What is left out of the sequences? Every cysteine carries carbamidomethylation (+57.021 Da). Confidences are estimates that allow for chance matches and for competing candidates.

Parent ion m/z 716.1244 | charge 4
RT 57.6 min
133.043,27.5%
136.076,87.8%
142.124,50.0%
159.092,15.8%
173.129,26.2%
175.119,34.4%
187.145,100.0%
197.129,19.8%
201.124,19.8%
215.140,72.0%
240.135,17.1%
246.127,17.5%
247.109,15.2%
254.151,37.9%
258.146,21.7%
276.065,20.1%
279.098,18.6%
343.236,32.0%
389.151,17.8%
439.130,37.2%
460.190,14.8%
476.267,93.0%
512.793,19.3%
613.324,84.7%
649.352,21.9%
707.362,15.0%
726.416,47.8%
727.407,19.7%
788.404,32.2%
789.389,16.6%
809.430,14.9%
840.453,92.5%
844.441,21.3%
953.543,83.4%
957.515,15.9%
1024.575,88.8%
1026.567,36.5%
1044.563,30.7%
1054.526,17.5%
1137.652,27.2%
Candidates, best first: {"ITGVTEKDLSLEYDCLALNLHGMIR": 0.99}
Chemical formula: C124H205N33O40S2 | Calculated mass: 2860.4463 Da | Mass error: +7.7 ppm | Share of listed intensity explained: 86% | Backbone bonds with an ion: 14 of 24 | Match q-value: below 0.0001 | Precursor neutral mass: 2860.468 Da | Order taken from the database: I1-T2, G3-D8, L11-E12, Y13-D14, G22-I24
Fragment matches:
133.043,27.5% imm. C(cam)
136.076,87.8% imm. Y
142.124,50.0% unknown
159.092,15.8% unknown
173.129,26.2% internal VT-28
175.119,34.4% y1
187.145,100.0% a2
197.129,19.8% b2-18
201.124,19.8% internal VT
215.140,72.0% b2
240.135,17.1% internal EK-18
246.127,17.5% unknown
247.109,15.2% unknown
254.151,37.9% b3-18
258.146,21.7% internal EK
276.065,20.1% internal DC
279.098,18.6% internal YD
343.236,32.0% unknown
389.151,17.8% internal DCL
439.130,37.2% internal YDC
460.190,14.8% internal DCLA
476.267,93.0% y4
512.793,19.3% y9^2
613.324,84.7% y5
649.352,21.9% y11^2
707.362,15.0% unknown
726.416,47.8% y6
727.407,19.7% unknown
788.404,32.2% y13^2
789.389,16.6% unknown
809.430,14.9% unknown
840.453,92.5% y7
844.441,21.3% b8
953.543,83.4% y8
957.515,15.9% b9
1024.575,88.8% y9
1026.567,36.5% b10-18
1044.563,30.7% b10
1054.526,17.5% unknown
1137.652,27.2% y10

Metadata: Species of origin: Mus musculus. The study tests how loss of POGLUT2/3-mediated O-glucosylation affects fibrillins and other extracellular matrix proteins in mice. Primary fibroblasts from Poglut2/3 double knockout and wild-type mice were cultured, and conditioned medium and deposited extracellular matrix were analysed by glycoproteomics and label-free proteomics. Protein cleavage by trypsin. Tandem mass spectra were obtained on Q Exactive by means of HCD fragmentation.